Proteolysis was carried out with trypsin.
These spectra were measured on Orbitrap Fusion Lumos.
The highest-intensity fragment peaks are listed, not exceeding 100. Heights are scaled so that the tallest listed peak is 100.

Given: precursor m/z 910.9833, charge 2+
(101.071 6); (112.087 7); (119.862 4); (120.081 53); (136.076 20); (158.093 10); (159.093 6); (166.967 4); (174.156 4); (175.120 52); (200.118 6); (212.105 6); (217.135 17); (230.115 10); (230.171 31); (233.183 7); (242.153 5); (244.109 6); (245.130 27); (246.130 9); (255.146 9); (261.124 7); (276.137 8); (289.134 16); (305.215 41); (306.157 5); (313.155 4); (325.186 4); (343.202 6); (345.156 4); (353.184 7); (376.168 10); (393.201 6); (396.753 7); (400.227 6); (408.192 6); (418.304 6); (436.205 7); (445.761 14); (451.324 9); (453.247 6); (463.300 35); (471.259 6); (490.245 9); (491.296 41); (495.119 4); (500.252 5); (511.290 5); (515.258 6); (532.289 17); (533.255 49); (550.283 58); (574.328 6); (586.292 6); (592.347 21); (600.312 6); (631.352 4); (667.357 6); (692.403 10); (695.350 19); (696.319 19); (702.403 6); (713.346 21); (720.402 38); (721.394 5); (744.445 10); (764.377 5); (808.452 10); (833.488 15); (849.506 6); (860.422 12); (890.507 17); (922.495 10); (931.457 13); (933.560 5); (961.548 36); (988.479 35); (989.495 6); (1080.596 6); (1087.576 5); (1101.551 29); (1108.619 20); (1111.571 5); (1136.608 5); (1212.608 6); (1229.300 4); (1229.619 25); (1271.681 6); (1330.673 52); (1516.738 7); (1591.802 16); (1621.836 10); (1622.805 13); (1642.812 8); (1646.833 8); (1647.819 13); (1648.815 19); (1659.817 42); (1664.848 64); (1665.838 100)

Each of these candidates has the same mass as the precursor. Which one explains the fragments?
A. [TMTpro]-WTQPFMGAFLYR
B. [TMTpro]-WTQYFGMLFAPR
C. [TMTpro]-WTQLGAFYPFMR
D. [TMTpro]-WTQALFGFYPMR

Best fit: C
The matched b and y ions number 8 for A, 8 for B, 19 for C and 11 for D.

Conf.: 99%
Peaks accounted for:
ion	m/z
imm. Q	101.071
imm. R-NH3	112.087
imm. F	120.081
imm. Y	136.076
y1-NH3	158.093
imm. W	159.093
y1	175.120
internal TQ-H2O	212.105
internal PF-CO	217.135
internal TQ	230.115
internal QL	242.153
internal PF	245.130
internal YP	261.124
internal GAF	276.137
y2-NH3	289.134
intact tag	305.215
y2	306.157
internal TQL-H2O	325.186
internal TQL	343.202
internal PFM	376.168
internal FYP	408.192
y3-NH3	436.205
a1	463.300
b1	491.296
y4-NH3	533.255
y4	550.283
b2-H2O	574.328
b2	592.347
a3	692.403
y5-NH3	696.319
b3-H2O	702.403
y5	713.346
b3	720.402
b4	833.488
y6	860.422
b5	890.507
y7	931.457
b6	961.548
y8	988.479
y9	1101.551
b7	1108.619
y10-NH3	1212.608
y10	1229.619
b8	1271.681
y11	1330.673
b11	1646.833